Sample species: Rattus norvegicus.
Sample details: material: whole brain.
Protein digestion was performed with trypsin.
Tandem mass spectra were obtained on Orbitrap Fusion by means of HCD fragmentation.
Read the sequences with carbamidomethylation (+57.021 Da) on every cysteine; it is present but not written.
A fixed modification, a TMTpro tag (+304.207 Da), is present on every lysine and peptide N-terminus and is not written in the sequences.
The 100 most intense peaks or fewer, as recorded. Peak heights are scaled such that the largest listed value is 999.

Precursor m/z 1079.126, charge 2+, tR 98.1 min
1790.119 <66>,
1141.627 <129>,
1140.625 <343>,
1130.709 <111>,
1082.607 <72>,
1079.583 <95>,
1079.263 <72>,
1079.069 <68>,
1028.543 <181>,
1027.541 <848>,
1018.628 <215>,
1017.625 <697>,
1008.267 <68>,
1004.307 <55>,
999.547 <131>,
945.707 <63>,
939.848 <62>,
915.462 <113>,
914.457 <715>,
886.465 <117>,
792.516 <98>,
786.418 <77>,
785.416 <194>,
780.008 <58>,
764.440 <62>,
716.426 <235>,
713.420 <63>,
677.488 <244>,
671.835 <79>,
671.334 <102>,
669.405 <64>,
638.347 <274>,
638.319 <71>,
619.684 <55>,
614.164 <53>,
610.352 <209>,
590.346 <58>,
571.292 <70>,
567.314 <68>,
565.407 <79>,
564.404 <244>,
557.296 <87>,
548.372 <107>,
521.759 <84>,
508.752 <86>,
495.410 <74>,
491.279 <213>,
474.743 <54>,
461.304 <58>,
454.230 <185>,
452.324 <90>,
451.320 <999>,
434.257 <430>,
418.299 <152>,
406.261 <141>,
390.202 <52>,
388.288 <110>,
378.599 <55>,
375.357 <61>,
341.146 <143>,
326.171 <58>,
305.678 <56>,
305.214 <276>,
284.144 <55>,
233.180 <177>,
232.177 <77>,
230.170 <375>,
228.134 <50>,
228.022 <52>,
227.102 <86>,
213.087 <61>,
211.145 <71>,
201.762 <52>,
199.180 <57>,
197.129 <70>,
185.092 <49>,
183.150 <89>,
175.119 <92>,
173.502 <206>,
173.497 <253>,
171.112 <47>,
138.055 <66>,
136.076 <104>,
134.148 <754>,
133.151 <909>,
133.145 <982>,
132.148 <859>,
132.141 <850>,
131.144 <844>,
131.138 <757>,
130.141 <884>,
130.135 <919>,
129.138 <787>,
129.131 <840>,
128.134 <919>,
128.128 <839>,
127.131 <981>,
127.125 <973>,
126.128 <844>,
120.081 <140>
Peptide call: EGFFELIPQDLIK
Estimated probability: 0.99
Could also be: none close
Formula: C90[13C]14H163N17[15N]4O27; Matched intensity: 83%; Backbone bonds with an ion: 11 of 12; Observed mass: 2156.237 Da; Order not shown by the fragments: P8-Q9
Peak annotations: F immonium (120.08), tag reporter (126.13), tag reporter (127.13), tag reporter (127.13), tag reporter (128.13), tag reporter (128.13), tag reporter (129.13), tag reporter (129.14), tag reporter (130.14), tag reporter (130.14), tag reporter (131.14), tag reporter (131.14), tag reporter (132.14), tag reporter (132.15), tag reporter (133.15), tag reporter (133.15), tag reporter (134.15), int(IP-CO) (183.15), int(IP) (211.15), tag ion (305.21), int(PQD) (341.15), int(FEL) (390.20), a1 (406.26), b1 (434.26), y1 (451.32), y1 M+1 (452.32), int(IPQD) (454.23), b2 (491.28), y2 (564.40), y2 M+1 (565.41), int(PQDLI) (567.31), a3 (610.35), b3 (638.35), y3 (677.49), b4 (785.42), b4 M+1 (786.42), y4 (792.52), a5 (886.47), b5 (914.46), b5 M+1 (915.46), a6 (999.55), y6 (1017.63), y6 M+1 (1018.63), b6 (1027.54), b6 M+1 (1028.54), y7 (1130.71), b7 (1140.63), b7 M+1 (1141.63)